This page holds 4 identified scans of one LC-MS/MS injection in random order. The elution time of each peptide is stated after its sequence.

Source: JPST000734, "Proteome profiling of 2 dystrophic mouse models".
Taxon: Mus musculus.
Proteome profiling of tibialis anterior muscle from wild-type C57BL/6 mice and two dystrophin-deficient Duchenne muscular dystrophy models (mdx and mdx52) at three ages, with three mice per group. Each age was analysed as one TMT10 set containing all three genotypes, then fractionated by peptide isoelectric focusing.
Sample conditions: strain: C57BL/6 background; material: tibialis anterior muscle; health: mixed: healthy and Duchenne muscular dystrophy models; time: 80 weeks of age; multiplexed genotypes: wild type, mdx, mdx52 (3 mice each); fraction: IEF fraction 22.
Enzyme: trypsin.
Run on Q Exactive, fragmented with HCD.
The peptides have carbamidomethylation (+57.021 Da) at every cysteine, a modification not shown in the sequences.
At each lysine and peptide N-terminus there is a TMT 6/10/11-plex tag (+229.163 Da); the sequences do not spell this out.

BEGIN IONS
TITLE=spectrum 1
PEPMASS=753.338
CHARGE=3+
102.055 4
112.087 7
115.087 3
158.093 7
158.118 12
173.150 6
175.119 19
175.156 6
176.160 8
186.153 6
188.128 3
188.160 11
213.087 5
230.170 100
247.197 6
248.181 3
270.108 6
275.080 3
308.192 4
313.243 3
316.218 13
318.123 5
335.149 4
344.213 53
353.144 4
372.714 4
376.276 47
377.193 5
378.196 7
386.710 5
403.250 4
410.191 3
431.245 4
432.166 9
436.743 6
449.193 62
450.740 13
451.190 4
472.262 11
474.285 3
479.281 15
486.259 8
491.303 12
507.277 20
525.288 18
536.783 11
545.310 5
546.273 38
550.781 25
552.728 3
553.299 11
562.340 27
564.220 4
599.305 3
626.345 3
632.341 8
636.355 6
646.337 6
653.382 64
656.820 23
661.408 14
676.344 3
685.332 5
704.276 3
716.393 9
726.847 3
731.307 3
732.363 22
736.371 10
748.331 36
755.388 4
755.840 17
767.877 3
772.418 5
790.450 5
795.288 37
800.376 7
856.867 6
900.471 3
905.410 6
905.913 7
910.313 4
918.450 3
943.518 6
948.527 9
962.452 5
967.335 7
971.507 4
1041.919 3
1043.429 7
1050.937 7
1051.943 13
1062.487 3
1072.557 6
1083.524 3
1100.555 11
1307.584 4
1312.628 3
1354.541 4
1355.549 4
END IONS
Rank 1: NSDSDKWGDACDNCR - 99%
Peak annotations:
* 175.119 = y1
* 335.149 = y2
* 449.193 = y3
* 564.220 = y4
* 795.288 = y6
* 910.313 = y7
* 967.335 = y8
* 755.840 = y10++
* 856.867 = y12++
* 344.213 = b1
* 431.245 = b2
* 546.273 = b3
* 748.331 = b5
* 553.299 = b6++
* 646.337 = b7++
* 732.363 = b9++
* 767.877 = b10++
* 905.410 = b12++
* 158.093 = y1-NH3
* 318.123 = y2-NH3
* 432.166 = y3-NH3
* 731.307 = b5-NH3
* 316.218 = a1
* 403.250 = a2
* 716.393 = internal DKWG
* 112.087 = imm. R-NH3
* 230.170 = cleaved tag
* 905.913 = b12++ 13C
Probably mixed in: QREEQAEPDGTEVADK [z=3] - y1 376.276, y2 491.303, y3 562.340, y4 661.408, b4 772.418, y5 790.450, b5 900.471, b6 971.507, b7 1100.555, b9 1312.628
RT (min): 24.1

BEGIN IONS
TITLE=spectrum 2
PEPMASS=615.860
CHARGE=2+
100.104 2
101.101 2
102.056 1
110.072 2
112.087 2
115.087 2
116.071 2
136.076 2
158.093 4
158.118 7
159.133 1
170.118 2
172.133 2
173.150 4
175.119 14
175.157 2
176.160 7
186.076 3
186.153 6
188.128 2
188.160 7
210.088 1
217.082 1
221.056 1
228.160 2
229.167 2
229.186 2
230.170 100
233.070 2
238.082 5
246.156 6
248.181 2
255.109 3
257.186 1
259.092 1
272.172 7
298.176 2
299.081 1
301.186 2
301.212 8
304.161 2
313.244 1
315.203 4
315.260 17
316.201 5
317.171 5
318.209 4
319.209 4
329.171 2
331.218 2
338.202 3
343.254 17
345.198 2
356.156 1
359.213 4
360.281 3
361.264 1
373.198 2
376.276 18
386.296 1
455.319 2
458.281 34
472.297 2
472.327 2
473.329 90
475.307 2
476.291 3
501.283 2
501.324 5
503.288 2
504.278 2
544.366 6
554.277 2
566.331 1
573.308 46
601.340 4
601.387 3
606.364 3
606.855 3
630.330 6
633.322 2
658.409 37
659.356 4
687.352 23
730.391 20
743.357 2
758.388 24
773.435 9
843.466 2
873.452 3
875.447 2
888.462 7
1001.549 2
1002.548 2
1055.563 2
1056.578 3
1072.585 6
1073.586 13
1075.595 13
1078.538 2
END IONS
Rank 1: LDDGGAPK - 99%
Peak annotations:
* 376.276 = y1
* 473.329 = y2
* 544.366 = y3
* 601.387 = y4
* 658.409 = y5
* 773.435 = y6
* 888.462 = y7
* 343.254 = b1
* 458.281 = b2
* 573.308 = b3
* 630.330 = b4
* 687.352 = b5
* 758.388 = b6
* 455.319 = y2-H2O
* 315.260 = a1
* 659.356 = a5
* 730.391 = a6
* 606.855 = precursor-H2O++
* 230.170 = cleaved tag
RT (min): 28.0

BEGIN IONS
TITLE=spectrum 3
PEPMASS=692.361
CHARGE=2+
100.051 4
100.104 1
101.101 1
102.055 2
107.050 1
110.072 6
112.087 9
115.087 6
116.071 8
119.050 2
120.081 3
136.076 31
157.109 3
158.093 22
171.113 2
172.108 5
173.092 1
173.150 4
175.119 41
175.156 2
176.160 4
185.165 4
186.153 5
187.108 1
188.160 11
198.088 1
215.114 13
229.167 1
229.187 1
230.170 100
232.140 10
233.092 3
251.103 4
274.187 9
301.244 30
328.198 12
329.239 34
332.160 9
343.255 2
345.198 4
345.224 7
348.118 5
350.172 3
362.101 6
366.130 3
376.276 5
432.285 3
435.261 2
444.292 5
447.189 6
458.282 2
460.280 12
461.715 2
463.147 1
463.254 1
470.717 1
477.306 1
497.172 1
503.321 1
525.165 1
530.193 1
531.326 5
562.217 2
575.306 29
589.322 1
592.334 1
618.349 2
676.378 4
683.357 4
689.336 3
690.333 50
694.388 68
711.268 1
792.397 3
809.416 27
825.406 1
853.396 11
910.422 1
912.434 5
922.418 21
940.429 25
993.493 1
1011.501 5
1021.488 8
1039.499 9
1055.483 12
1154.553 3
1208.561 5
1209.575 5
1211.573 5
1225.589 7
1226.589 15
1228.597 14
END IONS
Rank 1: VMDDYSVIGR - 99%
Peak annotations:
* 175.119 = y1
* 232.140 = y2
* 345.224 = y3
* 444.292 = y4
* 531.326 = y5
* 694.388 = y6
* 809.416 = y7
* 1055.483 = y9
* 329.239 = b1
* 460.280 = b2
* 575.306 = b3
* 690.333 = b4
* 853.396 = b5
* 940.429 = b6
* 1039.499 = b7
* 157.109 = y1-H2O
* 158.093 = y1-NH3
* 215.114 = y2-NH3
* 328.198 = y3-NH3
* 676.378 = y6-H2O
* 922.418 = b6-H2O
* 1021.488 = b7-H2O
* 301.244 = a1
* 432.285 = a2
* 825.406 = a5
* 912.434 = a6
* 1011.501 = a7
* 683.357 = precursor-H2O++
* 171.113 = internal IG
* 187.108 = internal SV
* 233.092 = internal YS-H2O
* 251.103 = internal YS
* 332.160 = internal YSV-H2O
* 348.118 = internal DYS-H2O
* 350.172 = internal YSV
* 362.101 = internal MDD
* 366.130 = internal DYS
* 463.254 = internal YSVI
* 525.165 = internal MDDY
* 112.087 = imm. R-NH3
* 136.076 = imm. Y
* 230.170 = cleaved tag
RT (min): 44.2

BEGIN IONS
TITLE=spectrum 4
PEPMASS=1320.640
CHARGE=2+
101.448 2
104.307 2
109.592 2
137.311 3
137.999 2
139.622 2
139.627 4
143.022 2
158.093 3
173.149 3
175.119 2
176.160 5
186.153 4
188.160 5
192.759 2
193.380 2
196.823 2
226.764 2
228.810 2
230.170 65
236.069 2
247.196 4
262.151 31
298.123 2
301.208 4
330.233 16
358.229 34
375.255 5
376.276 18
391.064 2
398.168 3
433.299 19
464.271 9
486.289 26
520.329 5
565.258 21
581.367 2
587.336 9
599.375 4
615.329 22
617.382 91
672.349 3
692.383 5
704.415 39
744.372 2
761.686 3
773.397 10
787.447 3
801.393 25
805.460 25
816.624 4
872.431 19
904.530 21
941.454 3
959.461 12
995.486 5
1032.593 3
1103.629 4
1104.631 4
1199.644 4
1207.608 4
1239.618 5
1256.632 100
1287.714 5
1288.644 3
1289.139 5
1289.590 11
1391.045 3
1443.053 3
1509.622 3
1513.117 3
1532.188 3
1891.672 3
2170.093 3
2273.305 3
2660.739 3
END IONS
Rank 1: QQEGEASSQDM[Oxidation]TAQVTSPSGK - 90%
Peak annotations:
* 376.276 = y1
* 433.299 = y2
* 520.329 = y3
* 617.382 = y4
* 704.415 = y5
* 805.460 = y6
* 904.530 = y7
* 1032.593 = y8
* 1103.629 = y9
* 358.229 = b1
* 486.289 = b2
* 615.329 = b3
* 672.349 = b4
* 801.393 = b5
* 872.431 = b6
* 959.461 = b7
* 1289.590 = b10
* 599.375 = y4-H2O
* 787.447 = y6-H2O
* 1287.714 = y11-CH4SO
* 941.454 = b7-H2O
* 330.233 = a1
* 587.336 = a3
* 773.397 = a5
* 1288.644 = precursor-CH4SO++
* 230.170 = cleaved tag
* 1104.631 = y9 13C
* 1289.139 = precursor-CH4SO++ 13C
RT (min): 25.1